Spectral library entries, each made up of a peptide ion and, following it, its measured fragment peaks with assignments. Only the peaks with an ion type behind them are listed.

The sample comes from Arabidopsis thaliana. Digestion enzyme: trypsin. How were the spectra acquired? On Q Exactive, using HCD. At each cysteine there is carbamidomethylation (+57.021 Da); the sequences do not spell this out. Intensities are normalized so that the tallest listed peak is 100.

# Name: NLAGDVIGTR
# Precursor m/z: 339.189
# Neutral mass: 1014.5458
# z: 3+
|MZ|Abund|label|
|-----|-----|-----|
|131.081|2|internal GT-CO|
|158.092|11|y1-NH3|
|159.076|4|internal GT|
|175.119|28|y1|
|200.139|29|a2|
|223.639|3|y4^2|
|228.134|23|b2|
|244.092|6|internal AGD|
|276.165|5|y2|
|282.144|3|b3-NH3|
|299.170|10|b3|
|315.173|7|y3-H2O|
|316.161|5|y3-NH3|
|333.187|100|y3|
|343.161|2|internal AGDV|
|357.177|2|internal LAGD|
|446.271|25|y4|
|454.191|5|b5-NH3|
|471.219|11|b5|
|542.294|3|a6|
|545.338|2|y5|
|553.259|2|b6-NH3|
|570.284|3|b6|
Probability correct: 0.99